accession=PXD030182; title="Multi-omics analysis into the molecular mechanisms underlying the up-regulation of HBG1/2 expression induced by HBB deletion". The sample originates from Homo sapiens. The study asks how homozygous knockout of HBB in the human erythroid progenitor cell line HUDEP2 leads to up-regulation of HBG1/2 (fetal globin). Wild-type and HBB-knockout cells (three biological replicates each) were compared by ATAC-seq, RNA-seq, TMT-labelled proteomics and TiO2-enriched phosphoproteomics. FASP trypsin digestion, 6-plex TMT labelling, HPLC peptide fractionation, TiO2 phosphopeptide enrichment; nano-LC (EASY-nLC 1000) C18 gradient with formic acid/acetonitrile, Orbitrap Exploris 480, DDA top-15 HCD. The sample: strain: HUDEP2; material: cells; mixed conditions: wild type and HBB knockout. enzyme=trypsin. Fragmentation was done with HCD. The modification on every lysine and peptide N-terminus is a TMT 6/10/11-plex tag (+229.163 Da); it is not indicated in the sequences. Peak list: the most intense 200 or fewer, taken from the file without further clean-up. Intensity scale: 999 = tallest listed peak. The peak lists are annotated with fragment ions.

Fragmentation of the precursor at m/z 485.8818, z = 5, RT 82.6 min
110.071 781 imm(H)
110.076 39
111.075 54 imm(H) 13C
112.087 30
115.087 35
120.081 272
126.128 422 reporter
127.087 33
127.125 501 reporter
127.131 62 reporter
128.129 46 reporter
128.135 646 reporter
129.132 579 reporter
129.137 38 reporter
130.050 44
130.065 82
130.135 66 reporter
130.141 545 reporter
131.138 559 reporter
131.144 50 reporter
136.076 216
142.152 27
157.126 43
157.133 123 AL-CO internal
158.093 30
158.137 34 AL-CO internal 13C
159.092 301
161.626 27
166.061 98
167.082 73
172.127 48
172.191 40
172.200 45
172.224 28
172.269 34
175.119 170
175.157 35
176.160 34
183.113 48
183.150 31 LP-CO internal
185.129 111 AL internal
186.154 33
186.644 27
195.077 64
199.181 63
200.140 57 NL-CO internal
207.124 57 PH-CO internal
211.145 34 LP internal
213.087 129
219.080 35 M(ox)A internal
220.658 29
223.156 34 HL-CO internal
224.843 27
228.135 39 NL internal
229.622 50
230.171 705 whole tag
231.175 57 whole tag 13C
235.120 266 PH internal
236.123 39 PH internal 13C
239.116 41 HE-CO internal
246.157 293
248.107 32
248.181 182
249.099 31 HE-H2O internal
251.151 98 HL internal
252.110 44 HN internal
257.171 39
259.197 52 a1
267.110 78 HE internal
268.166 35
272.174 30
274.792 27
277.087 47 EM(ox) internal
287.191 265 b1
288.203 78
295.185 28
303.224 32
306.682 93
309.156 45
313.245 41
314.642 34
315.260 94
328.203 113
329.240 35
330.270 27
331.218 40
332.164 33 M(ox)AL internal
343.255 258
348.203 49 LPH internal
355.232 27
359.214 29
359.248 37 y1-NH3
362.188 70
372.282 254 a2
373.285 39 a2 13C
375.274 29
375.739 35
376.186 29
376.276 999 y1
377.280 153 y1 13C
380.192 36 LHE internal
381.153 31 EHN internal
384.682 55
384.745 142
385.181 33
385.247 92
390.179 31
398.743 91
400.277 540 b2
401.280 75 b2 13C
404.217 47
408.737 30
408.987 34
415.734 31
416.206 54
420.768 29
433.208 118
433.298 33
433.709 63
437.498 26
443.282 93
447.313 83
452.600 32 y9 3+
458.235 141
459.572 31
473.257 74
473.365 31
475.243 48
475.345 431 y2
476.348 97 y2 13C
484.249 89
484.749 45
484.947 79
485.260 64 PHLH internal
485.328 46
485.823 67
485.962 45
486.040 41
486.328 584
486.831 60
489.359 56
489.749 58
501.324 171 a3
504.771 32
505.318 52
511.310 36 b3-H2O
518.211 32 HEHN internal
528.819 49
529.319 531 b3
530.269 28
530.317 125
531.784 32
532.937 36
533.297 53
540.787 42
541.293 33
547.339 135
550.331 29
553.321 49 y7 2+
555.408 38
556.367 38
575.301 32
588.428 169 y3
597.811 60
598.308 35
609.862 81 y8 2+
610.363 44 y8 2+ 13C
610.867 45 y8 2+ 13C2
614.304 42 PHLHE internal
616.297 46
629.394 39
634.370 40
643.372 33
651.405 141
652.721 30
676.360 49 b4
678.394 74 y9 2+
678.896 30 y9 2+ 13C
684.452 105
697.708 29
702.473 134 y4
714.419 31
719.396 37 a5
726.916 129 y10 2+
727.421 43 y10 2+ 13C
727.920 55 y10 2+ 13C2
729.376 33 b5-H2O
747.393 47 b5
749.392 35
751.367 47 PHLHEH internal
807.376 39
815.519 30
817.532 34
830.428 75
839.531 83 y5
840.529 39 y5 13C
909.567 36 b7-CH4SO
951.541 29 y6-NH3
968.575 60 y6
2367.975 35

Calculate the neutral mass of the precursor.
With 1.00728 as the proton mass, (m/z − 1.00728) × 5 = 2424.373 Da.

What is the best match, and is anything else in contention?
GLEM(ox)ALLPHLHEHNLVK, probability 99%